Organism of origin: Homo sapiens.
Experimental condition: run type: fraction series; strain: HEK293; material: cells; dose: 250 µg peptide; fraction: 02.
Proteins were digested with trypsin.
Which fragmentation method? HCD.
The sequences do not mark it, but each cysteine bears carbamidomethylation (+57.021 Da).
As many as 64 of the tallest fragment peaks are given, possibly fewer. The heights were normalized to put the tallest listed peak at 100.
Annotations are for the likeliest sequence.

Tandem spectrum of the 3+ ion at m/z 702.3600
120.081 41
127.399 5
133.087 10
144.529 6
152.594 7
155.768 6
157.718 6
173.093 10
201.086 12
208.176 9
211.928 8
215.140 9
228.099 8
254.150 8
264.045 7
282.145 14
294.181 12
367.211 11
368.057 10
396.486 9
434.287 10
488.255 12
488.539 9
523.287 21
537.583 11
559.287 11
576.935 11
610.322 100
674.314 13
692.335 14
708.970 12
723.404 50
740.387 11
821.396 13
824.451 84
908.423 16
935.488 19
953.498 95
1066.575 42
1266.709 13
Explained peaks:
y5: 610.322
y8: 953.498
y7: 824.451
y6: 723.404
y9: 1066.575
Imm-F: 120.081
y4: 523.287
y8-H2O: 935.488
b9-H2O: 908.423
b7: 692.335
b3-H2O: 282.145
b7-H2O: 674.314
b8-H2O: 821.396
y11: 1266.709
b2: 201.086
y2: 294.181
a2: 173.093
TL internal: 215.140
First choice: EAVSSAFFSLLQ[Deamidated]TLSTQFK [0.90]
PTMs: deamidation on Q12; Chemical formula: C97H149N21O31; Theoretical neutral mass: 2104.0728 Da; Taxon: Homo sapiens; Measured neutral mass: 2104.058 Da